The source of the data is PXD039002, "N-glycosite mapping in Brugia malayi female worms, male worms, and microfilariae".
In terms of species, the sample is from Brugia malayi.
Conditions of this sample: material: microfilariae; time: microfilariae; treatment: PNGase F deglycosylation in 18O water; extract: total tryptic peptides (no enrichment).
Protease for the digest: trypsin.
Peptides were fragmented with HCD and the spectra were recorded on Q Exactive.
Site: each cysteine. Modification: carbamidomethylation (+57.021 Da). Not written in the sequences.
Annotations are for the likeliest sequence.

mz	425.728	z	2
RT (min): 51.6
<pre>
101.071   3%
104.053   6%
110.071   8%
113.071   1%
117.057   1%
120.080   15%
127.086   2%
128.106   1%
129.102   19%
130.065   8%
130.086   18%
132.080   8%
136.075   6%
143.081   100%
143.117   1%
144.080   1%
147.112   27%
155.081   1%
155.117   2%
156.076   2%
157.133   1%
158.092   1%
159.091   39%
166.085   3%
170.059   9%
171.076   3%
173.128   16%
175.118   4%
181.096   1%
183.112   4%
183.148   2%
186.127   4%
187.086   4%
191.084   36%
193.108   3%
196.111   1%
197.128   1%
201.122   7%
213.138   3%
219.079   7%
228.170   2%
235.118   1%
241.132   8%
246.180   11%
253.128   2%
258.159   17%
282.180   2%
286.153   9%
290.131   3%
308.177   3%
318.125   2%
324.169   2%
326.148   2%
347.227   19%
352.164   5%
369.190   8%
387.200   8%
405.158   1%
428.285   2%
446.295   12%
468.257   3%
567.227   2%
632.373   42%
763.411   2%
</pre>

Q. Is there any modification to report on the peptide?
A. Modifications to report: none.

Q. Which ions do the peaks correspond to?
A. 147.112 -> y1 +K, 246.180 -> y2 +V, 347.227 -> y3 +T, 446.295 -> y4 +V, 632.373 -> y5 +W, 763.411 -> y6 +M, 219.079 -> b2 +SM, 405.158 -> b3 +W, 129.102 -> y1-18, 130.086 -> y1-17, 228.170 -> y2-18, 428.285 -> y4-18, 308.177 -> y5-17^2, 191.084 -> a2, 173.128 -> int. VT-28, 183.112 -> int. VT-18, 201.122 -> int. VT, 258.159 -> int. WV-28, 286.153 -> int. WV, 290.131 -> int. MW-28, 318.125 -> int. MW, 369.190 -> int. WVT-18, 387.200 -> int. WVT, 104.053 -> Imm-M, 159.091 -> Imm-W

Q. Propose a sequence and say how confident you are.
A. SMWVTVK (confident, 99%)

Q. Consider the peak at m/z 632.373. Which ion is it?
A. m/z: 632.373 | Ion: y5 | Description: the last 5 residues (WVTVK), charge 1+

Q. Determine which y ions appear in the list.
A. y1, y2, y3, y4, y5 and y6.

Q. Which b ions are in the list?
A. b2 and b3.

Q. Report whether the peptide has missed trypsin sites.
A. None were missed.